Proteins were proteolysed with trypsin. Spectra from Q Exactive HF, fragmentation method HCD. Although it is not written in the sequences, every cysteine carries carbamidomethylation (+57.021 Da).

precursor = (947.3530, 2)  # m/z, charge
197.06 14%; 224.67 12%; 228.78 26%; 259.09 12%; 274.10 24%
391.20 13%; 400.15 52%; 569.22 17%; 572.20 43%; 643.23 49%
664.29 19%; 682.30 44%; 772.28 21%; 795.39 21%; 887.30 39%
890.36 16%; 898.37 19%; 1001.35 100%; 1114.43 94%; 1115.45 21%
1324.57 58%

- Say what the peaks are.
  400.15 -> y3, 572.20 -> y5, 643.23 -> y6, 772.28 -> y7, 887.30 -> y8, 1001.35 -> y9, 1114.43 -> y10, 1324.57 -> y12, 274.10 -> b3, 569.22 -> b6-H3PO4, 682.30 -> b7-H3PO4, 795.39 -> b8-H3PO4, 898.37 -> p-H3PO4 2+, 259.09 -> int(EE)

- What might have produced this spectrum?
  SGEES(+79.97)PLLNDEAGDHED
Estimated confidence: near certain, 98%